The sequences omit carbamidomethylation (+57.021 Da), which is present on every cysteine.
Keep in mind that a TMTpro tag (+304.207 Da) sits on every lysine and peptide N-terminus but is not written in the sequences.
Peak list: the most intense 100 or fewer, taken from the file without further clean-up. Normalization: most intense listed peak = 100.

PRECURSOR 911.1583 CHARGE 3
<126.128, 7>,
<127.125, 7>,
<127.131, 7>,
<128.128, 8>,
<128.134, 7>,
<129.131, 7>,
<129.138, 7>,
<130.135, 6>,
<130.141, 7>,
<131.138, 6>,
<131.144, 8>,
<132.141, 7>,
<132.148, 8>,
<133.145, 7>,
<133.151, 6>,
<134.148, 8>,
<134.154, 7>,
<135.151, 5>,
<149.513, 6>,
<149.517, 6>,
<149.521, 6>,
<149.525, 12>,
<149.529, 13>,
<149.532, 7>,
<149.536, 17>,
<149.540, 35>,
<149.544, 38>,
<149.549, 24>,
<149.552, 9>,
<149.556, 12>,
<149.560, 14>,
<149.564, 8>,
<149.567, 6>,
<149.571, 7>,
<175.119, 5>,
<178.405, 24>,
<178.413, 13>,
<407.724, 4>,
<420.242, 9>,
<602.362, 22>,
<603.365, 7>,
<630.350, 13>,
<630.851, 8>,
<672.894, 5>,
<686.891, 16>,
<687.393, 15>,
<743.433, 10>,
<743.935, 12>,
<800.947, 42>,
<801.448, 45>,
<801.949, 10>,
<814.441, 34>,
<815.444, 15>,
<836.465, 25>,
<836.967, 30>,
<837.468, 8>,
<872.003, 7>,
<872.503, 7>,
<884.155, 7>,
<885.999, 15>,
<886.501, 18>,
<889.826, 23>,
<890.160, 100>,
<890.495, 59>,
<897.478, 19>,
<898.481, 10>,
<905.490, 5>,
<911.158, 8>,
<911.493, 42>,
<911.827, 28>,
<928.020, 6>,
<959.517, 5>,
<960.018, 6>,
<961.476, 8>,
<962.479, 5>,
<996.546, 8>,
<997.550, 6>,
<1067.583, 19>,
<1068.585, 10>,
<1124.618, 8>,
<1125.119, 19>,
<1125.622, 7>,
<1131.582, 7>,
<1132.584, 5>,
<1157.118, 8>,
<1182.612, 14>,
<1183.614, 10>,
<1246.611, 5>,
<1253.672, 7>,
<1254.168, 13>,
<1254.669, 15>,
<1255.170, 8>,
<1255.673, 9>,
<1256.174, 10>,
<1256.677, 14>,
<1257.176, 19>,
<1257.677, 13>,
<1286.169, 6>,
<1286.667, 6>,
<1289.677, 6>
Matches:
  DGRPIESLSLIDAVM(+15.99)PDVVQTR - confident, 99%
Formula: C111[13C]7H200N30[15N]2O39S | Precursor mass error: -0.6 ppm | Share of listed intensity explained: 49% | Backbone bonds with an ion: 10 of 21 | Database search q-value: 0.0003 | Termini: one end was not made by the enzyme | Order taken from the database: G2-S9, P16-D17, V18-T21
Peak identities:
* 126.128 = reporter ion
* 127.125 = reporter ion
* 127.131 = reporter ion
* 128.128 = reporter ion
* 128.134 = reporter ion
* 129.131 = reporter ion
* 129.138 = reporter ion
* 130.135 = reporter ion
* 130.141 = reporter ion
* 131.138 = reporter ion
* 131.144 = reporter ion
* 132.141 = reporter ion
* 132.148 = reporter ion
* 133.145 = reporter ion
* 133.151 = reporter ion
* 134.148 = reporter ion
* 134.154 = reporter ion
* 135.151 = reporter ion
* 175.119 = y1+
* 407.724 = y7++
* 420.242 = b1+
* 602.362 = y5+
* 603.365 = y5+ iso1
* 630.350 = b9++
* 630.851 = b9++ iso1
* 686.891 = b10++
* 687.393 = b10++ iso1
* 743.433 = b11++
* 743.935 = b11++ iso1
* 800.947 = b12++
* 801.448 = b12++ iso1
* 801.949 = b12++ iso2
* 814.441 = y7+
* 815.444 = y7+ iso1
* 836.465 = b13++
* 836.967 = b13++ iso1
* 837.468 = b13++ iso2
* 885.999 = b14++
* 886.501 = b14++ iso1
* 889.826 = precursor-CH4SO+++
* 897.478 = y8-CH4SO+
* 898.481 = y8-CH4SO+ iso1
* 905.490 = precursor-NH3+++
* 911.158 = precursor+++
* 959.517 = b15++
* 960.018 = b15++ iso1
* 961.476 = y8+
* 962.479 = y8+ iso1
* 996.546 = y9-CH4SO+
* 997.550 = y9-CH4SO+ iso1
* 1067.583 = y10-CH4SO+
* 1068.585 = y10-CH4SO+ iso1
* 1131.582 = y10+
* 1132.584 = y10+ iso1
* 1182.612 = y11-CH4SO+
* 1183.614 = y11-CH4SO+ iso1
* 1246.611 = y11+

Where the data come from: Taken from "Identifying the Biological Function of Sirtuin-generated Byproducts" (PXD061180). The sample was sourced from Homo sapiens. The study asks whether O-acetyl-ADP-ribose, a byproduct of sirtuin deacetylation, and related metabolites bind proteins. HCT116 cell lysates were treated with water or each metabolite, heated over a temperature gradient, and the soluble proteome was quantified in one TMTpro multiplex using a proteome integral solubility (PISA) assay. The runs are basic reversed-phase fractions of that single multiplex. Sample conditions: strain: HCT116; material: cell lysate; extract: soluble fraction after 48-58 °C heat gradient; multiplexed treatments: water control, O-acetyl-ADP-ribose, ADP-ribose, nicotinamide, NAD, AMP (1 mM each). Proteolytic enzyme: trypsin. MS2 spectra: HCD, acquired on Orbitrap Fusion Lumos.